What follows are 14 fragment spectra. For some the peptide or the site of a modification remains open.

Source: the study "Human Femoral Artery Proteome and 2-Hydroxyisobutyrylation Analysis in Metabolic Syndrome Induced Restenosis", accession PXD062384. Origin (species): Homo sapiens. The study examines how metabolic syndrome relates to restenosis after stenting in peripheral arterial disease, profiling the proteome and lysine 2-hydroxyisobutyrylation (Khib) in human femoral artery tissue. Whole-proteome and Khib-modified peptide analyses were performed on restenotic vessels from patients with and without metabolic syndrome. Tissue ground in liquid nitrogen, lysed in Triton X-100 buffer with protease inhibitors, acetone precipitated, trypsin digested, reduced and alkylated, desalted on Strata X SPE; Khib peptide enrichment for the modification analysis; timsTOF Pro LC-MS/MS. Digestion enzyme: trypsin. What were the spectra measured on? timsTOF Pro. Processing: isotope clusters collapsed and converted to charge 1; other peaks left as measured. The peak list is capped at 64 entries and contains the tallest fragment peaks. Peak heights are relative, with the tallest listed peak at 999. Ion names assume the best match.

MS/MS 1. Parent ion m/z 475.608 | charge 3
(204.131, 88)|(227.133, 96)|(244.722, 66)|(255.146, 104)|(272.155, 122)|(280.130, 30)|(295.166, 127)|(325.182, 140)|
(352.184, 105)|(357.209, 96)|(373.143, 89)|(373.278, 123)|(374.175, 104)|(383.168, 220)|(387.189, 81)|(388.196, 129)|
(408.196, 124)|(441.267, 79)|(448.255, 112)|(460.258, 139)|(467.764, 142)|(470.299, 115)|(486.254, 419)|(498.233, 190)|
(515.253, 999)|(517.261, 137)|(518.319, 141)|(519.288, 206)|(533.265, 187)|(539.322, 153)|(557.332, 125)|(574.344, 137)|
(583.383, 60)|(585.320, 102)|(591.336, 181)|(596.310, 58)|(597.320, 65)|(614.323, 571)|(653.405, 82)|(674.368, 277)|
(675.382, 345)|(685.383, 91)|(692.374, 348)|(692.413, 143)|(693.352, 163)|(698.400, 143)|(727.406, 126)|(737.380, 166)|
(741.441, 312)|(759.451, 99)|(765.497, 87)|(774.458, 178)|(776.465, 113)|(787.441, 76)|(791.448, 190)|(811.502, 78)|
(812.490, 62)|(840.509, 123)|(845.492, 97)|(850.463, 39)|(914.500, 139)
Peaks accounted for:
515.253 → y5
614.323 → y6
727.406 → y7
387.189 → b3
486.254 → b4
585.320 → b5
698.400 → b6
811.502 → b7
498.233 → y5-NH3
596.310 → y6-H2O
357.209 → KEV internal
441.267 → EVVL internal
Top candidate: EKEVVLLVAT(-18.01)EGR
Conf.: 55%
Alternatives: EKEVVLLVATE(-18.01)GR - 30%; another sequence or form - 15%
The doubt is over which residue is modified.

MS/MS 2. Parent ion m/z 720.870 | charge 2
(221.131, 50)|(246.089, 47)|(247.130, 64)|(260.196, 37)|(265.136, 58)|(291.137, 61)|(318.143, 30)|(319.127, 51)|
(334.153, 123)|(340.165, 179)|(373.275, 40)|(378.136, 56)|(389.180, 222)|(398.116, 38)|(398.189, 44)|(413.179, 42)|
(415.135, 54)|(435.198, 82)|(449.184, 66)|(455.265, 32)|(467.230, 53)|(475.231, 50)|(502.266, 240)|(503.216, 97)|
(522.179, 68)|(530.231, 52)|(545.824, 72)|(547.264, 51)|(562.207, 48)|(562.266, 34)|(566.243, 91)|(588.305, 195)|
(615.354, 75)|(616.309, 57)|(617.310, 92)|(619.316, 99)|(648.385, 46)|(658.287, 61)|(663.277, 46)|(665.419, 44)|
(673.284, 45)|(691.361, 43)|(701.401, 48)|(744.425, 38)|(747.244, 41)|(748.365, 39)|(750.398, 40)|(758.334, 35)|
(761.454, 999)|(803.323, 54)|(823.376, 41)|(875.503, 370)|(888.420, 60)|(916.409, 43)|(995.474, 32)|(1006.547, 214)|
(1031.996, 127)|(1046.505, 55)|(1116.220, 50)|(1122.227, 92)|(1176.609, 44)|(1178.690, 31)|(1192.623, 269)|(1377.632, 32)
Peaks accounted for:
260.196 → y2
373.275 → y3
761.454 → y6
875.503 → y7
1006.547 → y8
1192.623 → y9
435.198 → b3
566.243 → b4
744.425 → y6-NH3
588.305 → y9-NH3^2+
221.131 → a2
246.089 → MN internal
334.153 → FW internal
389.180 → PQY internal
502.266 → PQYL internal
615.354 → PQYLI internal
Top candidate: TFWMNPQYLIK
Conf.: 99%
Monoisotopic mass: 1439.7271 Da
Matched intensity: 53%
Cleavages seen: 6 of 10

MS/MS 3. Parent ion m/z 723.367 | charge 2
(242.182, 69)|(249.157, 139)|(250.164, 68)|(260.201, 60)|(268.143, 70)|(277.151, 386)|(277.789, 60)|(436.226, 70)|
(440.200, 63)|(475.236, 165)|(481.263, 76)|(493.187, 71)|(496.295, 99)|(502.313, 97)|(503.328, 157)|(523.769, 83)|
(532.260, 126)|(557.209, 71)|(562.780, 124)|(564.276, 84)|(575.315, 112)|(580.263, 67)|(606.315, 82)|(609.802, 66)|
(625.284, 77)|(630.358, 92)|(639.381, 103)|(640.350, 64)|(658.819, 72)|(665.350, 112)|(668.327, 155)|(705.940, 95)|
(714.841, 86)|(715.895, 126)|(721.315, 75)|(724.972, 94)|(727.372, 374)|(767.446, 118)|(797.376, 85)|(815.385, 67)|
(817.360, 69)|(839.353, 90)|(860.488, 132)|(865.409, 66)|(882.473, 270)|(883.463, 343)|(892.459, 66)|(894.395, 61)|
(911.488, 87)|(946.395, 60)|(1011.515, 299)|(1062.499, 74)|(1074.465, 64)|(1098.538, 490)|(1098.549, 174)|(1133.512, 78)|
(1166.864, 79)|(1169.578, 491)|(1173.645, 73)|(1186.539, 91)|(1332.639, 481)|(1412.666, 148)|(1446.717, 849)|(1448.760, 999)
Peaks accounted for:
260.201 → y2
767.446 → y6
882.473 → y7
1011.515 → y8
1098.538 → y9
1169.578 → y10
1332.639 → y11
277.151 → b2
564.276 → b5
1186.539 → b10
249.157 → a2
714.841 → p-NH3^2+
Top candidate: LYASEN(+0.98)HQEILK
Conf.: 95%
Monoisotopic mass: 1444.7198 Da
Matched intensity: 30%
Cleavages seen: 7 of 11

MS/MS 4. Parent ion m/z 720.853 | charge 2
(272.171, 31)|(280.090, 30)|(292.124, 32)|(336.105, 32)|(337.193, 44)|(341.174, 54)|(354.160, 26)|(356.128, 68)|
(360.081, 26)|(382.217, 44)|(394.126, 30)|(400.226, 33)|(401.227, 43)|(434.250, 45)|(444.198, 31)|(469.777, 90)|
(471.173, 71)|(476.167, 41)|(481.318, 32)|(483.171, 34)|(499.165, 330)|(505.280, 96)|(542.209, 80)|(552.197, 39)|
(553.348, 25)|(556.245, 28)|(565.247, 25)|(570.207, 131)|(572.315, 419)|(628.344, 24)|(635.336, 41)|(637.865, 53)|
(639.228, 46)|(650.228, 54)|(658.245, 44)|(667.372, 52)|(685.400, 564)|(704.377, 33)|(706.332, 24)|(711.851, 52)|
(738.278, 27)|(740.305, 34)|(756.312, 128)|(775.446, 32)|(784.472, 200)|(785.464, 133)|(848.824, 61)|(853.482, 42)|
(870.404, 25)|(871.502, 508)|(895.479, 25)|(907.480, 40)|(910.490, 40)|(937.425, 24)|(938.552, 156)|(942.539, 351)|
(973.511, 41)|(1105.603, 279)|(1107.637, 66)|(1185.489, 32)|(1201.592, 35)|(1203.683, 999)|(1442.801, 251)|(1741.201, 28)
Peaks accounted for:
272.171 → y2
400.226 → y3
572.315 → y5
685.400 → y6
784.472 → y7
871.502 → y8
942.539 → y9
1105.603 → y10
336.105 → b2
499.165 → b3
570.207 → b4
756.312 → b6
853.482 → y8-H2O
552.197 → b4-H2O
639.228 → b5-H2O
471.173 → a3
542.209 → a4
711.851 → p-H2O^2+
Top candidate: C(+119.00)LYASVLTAQPR
Conf.: 85%
Alternatives: another sequence or form - 15%
Monoisotopic mass: 1439.6901 Da
Matched intensity: 51%
Cleavages seen: 8 of 11

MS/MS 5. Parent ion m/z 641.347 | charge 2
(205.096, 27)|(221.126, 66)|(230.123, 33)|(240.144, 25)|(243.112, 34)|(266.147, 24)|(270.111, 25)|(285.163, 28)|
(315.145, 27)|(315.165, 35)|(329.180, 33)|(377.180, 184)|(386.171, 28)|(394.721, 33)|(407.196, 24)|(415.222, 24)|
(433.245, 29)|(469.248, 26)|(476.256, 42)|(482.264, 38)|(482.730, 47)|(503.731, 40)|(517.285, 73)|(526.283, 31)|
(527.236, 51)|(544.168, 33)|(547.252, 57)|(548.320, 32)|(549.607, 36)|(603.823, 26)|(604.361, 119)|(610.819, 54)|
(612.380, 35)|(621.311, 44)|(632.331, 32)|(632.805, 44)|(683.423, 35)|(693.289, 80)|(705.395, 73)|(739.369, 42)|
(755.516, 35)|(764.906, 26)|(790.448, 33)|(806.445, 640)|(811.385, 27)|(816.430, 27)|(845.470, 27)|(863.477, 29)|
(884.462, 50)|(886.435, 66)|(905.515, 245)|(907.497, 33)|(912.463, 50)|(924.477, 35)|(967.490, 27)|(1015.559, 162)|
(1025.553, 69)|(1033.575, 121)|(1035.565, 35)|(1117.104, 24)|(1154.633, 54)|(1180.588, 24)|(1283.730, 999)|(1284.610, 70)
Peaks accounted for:
604.361 → y6
705.395 → y7
806.445 → y8
905.515 → y9
1033.575 → y10
517.285 → y10^2+
377.180 → b3
476.256 → b4
394.721 → y8-H2O^2+
1015.559 → y10-H2O
221.126 → a2
632.331 → p-H2O^2+
329.180 → QVT internal
Top candidate: TFQVTTGGMVLK
Conf.: 90%
Monoisotopic mass: 1280.6799 Da
Matched intensity: 39%
Cleavages seen: 5 of 11

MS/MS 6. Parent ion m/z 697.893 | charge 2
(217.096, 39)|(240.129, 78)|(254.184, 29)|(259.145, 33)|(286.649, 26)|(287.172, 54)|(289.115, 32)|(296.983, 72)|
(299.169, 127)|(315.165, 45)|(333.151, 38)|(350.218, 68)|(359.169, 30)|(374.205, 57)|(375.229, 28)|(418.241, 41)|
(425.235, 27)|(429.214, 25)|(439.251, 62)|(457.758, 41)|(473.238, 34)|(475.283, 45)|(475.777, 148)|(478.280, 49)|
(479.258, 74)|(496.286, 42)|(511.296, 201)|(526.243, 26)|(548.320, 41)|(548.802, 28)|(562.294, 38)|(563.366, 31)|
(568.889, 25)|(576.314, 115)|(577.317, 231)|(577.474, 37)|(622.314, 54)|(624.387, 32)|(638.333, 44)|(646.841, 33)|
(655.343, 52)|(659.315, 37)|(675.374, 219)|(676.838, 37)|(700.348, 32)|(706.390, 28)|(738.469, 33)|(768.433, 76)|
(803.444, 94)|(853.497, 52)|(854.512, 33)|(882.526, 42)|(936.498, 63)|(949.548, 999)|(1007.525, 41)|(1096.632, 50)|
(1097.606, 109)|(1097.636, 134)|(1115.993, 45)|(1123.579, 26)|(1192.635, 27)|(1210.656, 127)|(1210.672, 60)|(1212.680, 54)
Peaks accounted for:
511.296 → y4
624.387 → y5
949.548 → y8
475.283 → y8^2+
1096.632 → y9
548.802 → y9^2+
1210.656 → y10
299.169 → b3
418.241 → y7-NH3^2+
1192.635 → y10-H2O
429.214 → b4-NH3
350.218 → IHV internal
359.169 → NFP internal
473.238 → FPDI internal
478.280 → IHVQ internal
479.258 → DIIH internal
576.314 → PDIIH internal
Top candidate: LANFPDIIHVQK
Conf.: 65%
Alternatives: another sequence or form - 35%

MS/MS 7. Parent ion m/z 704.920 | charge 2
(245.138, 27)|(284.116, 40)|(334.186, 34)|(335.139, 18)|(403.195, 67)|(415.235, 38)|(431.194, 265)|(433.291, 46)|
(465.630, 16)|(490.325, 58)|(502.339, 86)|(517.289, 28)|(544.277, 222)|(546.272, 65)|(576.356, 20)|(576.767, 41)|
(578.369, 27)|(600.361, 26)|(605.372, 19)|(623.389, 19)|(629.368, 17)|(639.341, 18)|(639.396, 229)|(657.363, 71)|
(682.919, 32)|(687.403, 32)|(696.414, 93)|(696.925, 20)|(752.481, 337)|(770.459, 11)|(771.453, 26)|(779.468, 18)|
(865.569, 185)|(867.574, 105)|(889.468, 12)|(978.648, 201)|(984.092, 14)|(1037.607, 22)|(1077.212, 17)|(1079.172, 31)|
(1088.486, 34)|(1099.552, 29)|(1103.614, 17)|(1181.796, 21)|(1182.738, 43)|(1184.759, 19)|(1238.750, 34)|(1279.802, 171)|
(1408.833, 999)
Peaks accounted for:
544.277 → y5
657.363 → y6
770.459 → y7
639.396 → b6
752.481 → b7
865.569 → b8
433.291 → b8^2+
639.341 → y6-H2O
696.414 → p-NH3^2+
1408.833 → p
Top candidate: IQRGALILSNVQP
Conf.: 40%
Alternatives: another sequence or form - 60%

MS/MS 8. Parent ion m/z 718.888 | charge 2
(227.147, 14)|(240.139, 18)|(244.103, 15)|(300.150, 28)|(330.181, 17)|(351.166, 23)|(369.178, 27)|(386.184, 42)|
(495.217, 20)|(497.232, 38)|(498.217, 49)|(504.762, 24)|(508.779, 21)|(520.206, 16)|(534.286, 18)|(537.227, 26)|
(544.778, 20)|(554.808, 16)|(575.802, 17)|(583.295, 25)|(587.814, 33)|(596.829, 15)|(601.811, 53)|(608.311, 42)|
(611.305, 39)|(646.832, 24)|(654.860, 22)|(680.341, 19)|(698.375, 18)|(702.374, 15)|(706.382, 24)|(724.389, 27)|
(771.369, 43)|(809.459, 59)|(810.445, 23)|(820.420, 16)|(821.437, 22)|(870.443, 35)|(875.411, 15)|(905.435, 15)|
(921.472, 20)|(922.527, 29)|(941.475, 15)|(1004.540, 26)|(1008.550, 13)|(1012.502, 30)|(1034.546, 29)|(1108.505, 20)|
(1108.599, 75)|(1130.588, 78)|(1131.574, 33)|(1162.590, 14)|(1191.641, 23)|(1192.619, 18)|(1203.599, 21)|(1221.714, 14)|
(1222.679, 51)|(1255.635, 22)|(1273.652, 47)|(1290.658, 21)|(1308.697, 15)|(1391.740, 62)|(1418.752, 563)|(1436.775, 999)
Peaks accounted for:
1108.599 → y11
554.808 → y11^2+
1308.697 → y13
654.860 → y13^2+
537.227 → b5
820.420 → b8
921.472 → b9
1034.546 → b10
1290.658 → b13
369.178 → b4-NH3
520.206 → b5-NH3
1130.588 → b11-H2O
1131.574 → b11-NH3
1273.652 → b13-NH3
1436.775 → p
Top candidate: QSLGELIGTLNAAK plus a sodium ion in place of a proton (+21.982 Da), site not determined
Conf.: 40%
Alternatives: another sequence or form - 60%

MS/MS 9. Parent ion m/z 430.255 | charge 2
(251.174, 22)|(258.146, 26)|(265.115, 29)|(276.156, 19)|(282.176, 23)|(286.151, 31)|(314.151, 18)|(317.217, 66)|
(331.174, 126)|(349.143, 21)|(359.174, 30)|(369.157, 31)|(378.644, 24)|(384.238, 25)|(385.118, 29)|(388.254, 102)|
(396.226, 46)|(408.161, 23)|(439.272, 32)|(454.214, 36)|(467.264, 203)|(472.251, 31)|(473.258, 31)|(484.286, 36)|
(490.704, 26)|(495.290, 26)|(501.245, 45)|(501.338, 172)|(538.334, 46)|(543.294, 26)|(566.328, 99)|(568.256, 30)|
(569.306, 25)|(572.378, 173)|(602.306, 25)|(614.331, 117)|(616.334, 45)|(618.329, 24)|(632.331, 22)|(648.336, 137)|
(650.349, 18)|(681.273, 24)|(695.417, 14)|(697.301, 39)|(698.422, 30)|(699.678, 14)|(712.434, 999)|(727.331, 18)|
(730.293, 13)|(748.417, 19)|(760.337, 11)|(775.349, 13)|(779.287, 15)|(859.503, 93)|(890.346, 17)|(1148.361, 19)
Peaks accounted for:
317.217 → y3
388.254 → y4
501.338 → y5
251.174 → y5^2+
572.378 → y6
712.434 → y8
359.174 → b4
472.251 → b5
543.294 → b6
614.331 → b7
695.417 → y8-NH3
331.174 → a4
859.503 → p
Top candidate: FGT(-18.01)AIAAVK
Conf.: 90%
Monoisotopic mass: 858.4963 Da
Matched intensity: 57%
Cleavages seen: 6 of 8

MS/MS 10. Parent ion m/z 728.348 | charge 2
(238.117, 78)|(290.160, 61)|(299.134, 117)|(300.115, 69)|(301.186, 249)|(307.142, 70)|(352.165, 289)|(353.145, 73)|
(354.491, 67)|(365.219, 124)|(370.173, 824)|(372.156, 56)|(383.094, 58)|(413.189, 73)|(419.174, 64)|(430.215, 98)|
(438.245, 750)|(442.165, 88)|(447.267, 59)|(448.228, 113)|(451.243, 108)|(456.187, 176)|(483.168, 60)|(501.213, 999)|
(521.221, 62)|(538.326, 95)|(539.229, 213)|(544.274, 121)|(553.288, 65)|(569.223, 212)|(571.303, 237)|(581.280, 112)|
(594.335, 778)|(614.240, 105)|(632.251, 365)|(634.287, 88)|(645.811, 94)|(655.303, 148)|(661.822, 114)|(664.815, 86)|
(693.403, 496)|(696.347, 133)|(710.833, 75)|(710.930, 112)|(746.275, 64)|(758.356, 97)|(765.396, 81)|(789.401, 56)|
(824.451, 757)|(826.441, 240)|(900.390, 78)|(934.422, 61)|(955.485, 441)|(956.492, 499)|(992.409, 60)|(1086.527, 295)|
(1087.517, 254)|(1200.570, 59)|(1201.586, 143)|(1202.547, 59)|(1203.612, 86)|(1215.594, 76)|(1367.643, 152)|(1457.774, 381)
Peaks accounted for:
301.186 → y3
438.245 → y4
594.335 → y6
693.403 → y7
824.451 → y8
955.485 → y9
1086.527 → y10
1200.570 → y11
370.173 → b4
501.213 → b5
632.251 → b6
655.303 → b13^2+
238.117 → b3-H2O
352.165 → b4-H2O
353.145 → b4-NH3
614.240 → b6-H2O
746.275 → b7-NH3
956.492 → y9 isotope
Top candidate: (+26.02)-AGTNMMMVGVHGPK
Conf.: 80%
Alternatives: another sequence or form - 20%

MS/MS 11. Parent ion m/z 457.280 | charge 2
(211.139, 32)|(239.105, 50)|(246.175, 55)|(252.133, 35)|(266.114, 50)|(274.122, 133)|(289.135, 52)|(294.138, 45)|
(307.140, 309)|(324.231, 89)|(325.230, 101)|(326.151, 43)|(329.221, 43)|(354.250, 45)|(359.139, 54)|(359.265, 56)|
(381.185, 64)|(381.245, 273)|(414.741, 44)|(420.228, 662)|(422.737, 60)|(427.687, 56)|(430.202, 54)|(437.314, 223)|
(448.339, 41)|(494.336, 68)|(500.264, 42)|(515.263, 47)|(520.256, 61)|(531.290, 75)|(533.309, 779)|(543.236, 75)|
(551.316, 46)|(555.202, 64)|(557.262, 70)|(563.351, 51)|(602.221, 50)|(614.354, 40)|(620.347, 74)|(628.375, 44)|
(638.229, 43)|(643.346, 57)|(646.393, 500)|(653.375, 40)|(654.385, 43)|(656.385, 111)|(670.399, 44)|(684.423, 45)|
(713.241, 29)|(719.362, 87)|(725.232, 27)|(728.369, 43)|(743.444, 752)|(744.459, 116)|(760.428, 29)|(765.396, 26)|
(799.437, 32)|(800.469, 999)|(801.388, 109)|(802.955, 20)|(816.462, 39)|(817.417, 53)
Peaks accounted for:
307.140 → y2
420.228 → y3
533.309 → y4
646.393 → y5
743.444 → y6
800.469 → y7
381.245 → b4
494.336 → b5
274.122 → IC(+57.02) internal
Top candidate: IGPLIIC(+57.02)K
Conf.: 90%
Alternatives: IGPLLIC(+57.02)K - 5%
I/L variants: identical fragment masses.
Monoisotopic mass: 912.5467 Da
Matched intensity: 60%
Cleavages seen: 6 of 7

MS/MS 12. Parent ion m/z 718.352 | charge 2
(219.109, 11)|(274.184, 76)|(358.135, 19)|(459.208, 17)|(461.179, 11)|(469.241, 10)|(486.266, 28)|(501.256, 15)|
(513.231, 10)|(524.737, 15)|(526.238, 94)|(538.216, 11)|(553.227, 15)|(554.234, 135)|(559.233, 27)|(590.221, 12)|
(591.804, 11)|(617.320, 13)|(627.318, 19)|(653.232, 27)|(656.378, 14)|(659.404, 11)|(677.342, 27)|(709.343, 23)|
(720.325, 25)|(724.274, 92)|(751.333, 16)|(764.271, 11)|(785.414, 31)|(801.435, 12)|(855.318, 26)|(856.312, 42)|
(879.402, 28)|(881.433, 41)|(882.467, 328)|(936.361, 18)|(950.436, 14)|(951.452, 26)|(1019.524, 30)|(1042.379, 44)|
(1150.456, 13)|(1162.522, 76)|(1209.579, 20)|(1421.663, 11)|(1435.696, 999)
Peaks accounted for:
274.184 → y2
486.266 → y4
656.378 → y6
785.414 → y7
882.467 → y8
1019.524 → y9
591.804 → y10^2+
627.318 → y11^2+
554.234 → b5
879.402 → b8
950.436 → b9
1162.522 → b11
469.241 → y4-NH3
501.256 → y9-H2O^2+
526.238 → a5
709.343 → p-H2O^2+
1435.696 → p
Top candidate: (-18.01)-EAAYHPEVAPDVR
Conf.: 70%
Alternatives: another sequence or form - 30%

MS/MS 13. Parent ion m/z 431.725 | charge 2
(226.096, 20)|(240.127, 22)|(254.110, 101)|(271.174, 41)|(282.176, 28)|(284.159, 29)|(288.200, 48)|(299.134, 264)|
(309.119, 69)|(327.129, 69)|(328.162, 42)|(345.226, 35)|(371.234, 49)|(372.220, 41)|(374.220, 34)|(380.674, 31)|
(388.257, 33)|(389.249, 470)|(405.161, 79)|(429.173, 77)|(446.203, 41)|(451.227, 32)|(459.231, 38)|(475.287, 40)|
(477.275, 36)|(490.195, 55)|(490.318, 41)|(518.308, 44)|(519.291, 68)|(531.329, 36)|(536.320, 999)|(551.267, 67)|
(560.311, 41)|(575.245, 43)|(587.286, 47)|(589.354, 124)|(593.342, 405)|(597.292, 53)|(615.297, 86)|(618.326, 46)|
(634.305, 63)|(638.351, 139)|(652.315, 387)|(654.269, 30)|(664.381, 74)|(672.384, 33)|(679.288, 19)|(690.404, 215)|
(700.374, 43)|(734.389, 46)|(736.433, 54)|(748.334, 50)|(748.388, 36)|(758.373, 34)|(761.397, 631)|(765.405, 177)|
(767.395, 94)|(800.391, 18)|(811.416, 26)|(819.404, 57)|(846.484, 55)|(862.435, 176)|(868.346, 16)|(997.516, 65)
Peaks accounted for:
288.200 → y2
389.249 → y3
536.320 → y4
593.342 → y5
664.381 → y6
761.397 → y7
327.129 → b4
575.245 → b6
271.174 → y2-NH3
371.234 → y3-H2O
372.220 → y3-NH3
518.308 → y4-H2O
519.291 → y4-NH3
309.119 → b4-H2O
299.134 → a4
Top candidate: TD(-18.01)AGFTLR
Conf.: 85%
Alternatives: another sequence or form - 15%
Monoisotopic mass: 861.4345 Da
Matched intensity: 51%
Cleavages seen: 6 of 7

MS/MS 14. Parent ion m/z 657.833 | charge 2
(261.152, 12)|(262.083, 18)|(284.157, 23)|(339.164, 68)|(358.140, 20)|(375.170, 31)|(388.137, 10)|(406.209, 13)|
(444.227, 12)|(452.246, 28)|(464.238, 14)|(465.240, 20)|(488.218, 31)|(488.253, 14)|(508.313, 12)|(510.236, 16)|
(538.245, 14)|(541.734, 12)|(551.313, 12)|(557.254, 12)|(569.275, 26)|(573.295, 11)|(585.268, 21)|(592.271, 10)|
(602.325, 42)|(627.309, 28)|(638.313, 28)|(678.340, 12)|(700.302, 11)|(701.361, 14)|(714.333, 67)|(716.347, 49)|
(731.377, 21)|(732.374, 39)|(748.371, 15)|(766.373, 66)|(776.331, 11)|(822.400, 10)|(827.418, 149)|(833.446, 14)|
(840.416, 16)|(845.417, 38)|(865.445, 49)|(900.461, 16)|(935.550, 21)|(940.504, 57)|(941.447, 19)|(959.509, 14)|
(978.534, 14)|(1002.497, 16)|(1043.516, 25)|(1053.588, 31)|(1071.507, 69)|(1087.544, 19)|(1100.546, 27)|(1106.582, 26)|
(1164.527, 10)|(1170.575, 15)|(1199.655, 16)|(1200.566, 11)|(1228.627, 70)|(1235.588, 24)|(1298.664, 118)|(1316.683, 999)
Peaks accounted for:
464.238 → y4
627.309 → y5
714.333 → y6
827.418 → y7
940.504 → y8
1053.588 → y9
262.083 → b2
375.170 → b3
488.253 → b4
Top candidate: TC(+57.02)LLISYTTN(+0.98)K
Conf.: 75%
Alternatives: another sequence or form - 25%